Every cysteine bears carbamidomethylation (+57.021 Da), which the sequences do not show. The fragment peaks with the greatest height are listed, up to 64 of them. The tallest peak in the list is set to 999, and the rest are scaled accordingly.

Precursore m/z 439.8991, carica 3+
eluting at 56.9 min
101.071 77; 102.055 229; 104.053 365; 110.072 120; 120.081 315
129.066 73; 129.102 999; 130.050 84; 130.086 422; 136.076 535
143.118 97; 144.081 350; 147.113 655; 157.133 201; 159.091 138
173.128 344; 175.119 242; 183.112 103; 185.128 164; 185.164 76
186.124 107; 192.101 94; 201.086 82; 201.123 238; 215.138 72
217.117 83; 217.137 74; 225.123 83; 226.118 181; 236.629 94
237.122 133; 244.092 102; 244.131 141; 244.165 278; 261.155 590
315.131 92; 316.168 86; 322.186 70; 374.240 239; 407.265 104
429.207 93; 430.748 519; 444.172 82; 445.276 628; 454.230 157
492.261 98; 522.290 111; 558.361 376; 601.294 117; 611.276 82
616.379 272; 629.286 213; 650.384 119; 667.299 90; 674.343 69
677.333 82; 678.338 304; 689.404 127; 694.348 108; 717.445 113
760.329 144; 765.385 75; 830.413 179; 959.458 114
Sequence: GKNEAEMLAINK
Confidence in the match: 99%
Other candidates: n/a
Modifications: none
Chemical formula: C55H96N16O19S
Calculated monoisotopic mass: 1316.6758 Da
Precursor error: -0.3 ppm
Matched intensity: 45%
Organism: Mus musculus
Assignments:
101.071 77 unassigned; 102.055 229 imm. E; 104.053 365 imm. M; 110.072 120 unassigned; 120.081 315 unassigned
129.066 73 unassigned; 129.102 999 y1-H2O+; 130.050 84 unassigned; 130.086 422 y1-NH3+; 136.076 535 unassigned
143.118 97 unassigned; 144.081 350 unassigned; 147.113 655 y1+; 157.133 201 unassigned; 159.091 138 unassigned
173.128 344 unassigned; 175.119 242 unassigned; 183.112 103 unassigned; 185.128 164 unassigned; 185.164 76 unassigned
186.124 107 b2+; 192.101 94 unassigned; 201.086 82 unassigned; 201.123 238 unassigned; 215.138 72 unassigned
217.117 83 unassigned; 217.137 74 unassigned; 225.123 83 unassigned; 226.118 181 unassigned; 236.629 94 unassigned
237.122 133 unassigned; 244.092 102 unassigned; 244.131 141 y2-NH3+; 244.165 278 unassigned; 261.155 590 y2+
315.131 92 internal NEA; 316.168 86 internal MLA; 322.186 70 unassigned; 374.240 239 y3+; 407.265 104 unassigned
429.207 93 b4+; 430.748 519 unassigned; 444.172 82 internal NEAE; 445.276 628 y4+; 454.230 157 unassigned
492.261 98 unassigned; 522.290 111 unassigned; 558.361 376 y5+; 601.294 117 a6+; 611.276 82 b6-H2O+
616.379 272 unassigned; 629.286 213 b6+; 650.384 119 unassigned; 667.299 90 unassigned; 674.343 69 unassigned
677.333 82 unassigned; 678.338 304 unassigned; 689.404 127 y6+; 694.348 108 unassigned; 717.445 113 unassigned
760.329 144 b7+; 765.385 75 unassigned; 830.413 179 unassigned; 959.458 114 unassigned

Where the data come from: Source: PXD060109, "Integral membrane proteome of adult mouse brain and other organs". Taxon: Mus musculus. Sample conditions: genotype: wild type; material: intestine; extract: integral membrane fraction (carbonate-extracted); time: adult. Proteins were subjected to digestion with trypsin.